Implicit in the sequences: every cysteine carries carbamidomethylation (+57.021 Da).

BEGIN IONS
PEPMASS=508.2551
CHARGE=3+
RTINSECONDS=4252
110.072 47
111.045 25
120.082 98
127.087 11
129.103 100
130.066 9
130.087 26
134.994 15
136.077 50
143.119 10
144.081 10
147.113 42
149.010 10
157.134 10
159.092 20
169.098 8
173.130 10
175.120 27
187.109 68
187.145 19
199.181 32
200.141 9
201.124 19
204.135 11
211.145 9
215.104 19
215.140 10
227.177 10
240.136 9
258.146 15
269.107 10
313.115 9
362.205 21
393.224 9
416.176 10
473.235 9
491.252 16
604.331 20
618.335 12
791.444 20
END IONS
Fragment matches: 120.082 = immonium F; 129.103 = y1-H2O; 130.087 = y1-NH3; 147.113 = y1; 187.109 = a2; 215.104 = b2; 258.146 = y2-NH3; 362.205 = y3; 473.235 = y4-H2O; 491.252 = y4; 604.331 = y5
Shortlist:
* DVESNFNIIESQK	90%
PTMs: none; Chemical formula: C65H103N17O25; Theoretical neutral mass: 1521.7311 Da; Share of listed intensity explained: 49%; Bonds covered: 5 of 12; Observed mass: 1521.743 Da; Order not fixed by the main ion series: D1-V2, E3-I8, S11-Q12

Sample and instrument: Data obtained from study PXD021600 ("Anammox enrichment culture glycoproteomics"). The study covers Candidatus Kuenenia stuttgartensis and Candidatus Brocadia sapporoensis. The sample: material: enrichment culture biomass. For digestion, trypsin was used. Instrument: Q Exactive (fragmentation by HCD).